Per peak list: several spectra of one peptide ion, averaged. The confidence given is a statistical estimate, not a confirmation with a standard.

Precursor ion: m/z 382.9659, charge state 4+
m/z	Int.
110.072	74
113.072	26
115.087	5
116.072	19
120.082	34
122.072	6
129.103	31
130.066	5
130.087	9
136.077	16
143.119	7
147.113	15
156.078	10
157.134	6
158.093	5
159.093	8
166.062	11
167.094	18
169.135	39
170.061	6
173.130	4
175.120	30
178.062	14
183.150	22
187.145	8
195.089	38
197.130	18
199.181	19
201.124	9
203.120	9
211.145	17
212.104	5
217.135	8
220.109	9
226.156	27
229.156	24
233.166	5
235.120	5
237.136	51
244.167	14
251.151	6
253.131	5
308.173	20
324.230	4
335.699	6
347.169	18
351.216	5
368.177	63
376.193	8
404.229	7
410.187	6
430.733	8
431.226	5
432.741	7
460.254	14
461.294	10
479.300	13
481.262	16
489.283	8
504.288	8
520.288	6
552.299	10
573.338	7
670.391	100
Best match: VHMLALGHPILGDR
Confidence: almost certain
Chemical formula: C68H113N21O17S
Monoisotopic mass: 1527.8344 Da
Cleavages seen: 11 of 13
Source protein: Dual-specificity RNA pseudouridine synthase RluA (rluA, P0AA37)
Position in protein: 166-179
Organism: Escherichia coli
Residues whose order the peaks leave open: V1-H2, G12-D13
Annotation: 110.072 [immonium H], 158.093 [y1-NH3], 175.120 [y1], 237.136 [b2], 308.173 [internal-LGH], 324.230 [internal-PIL], 335.699 [y6++], 347.169 [y3], 368.177 [b3], 404.229 [y7++], 432.741 [y8++], 460.254 [y4], 461.294 [internal-HPIL], 481.262 [b4], 489.283 [y9++], 552.299 [b5], 573.338 [y5], 670.391 [y6]

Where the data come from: The sample analysed here came from Escherichia coli. The method of fragmentation was HCD.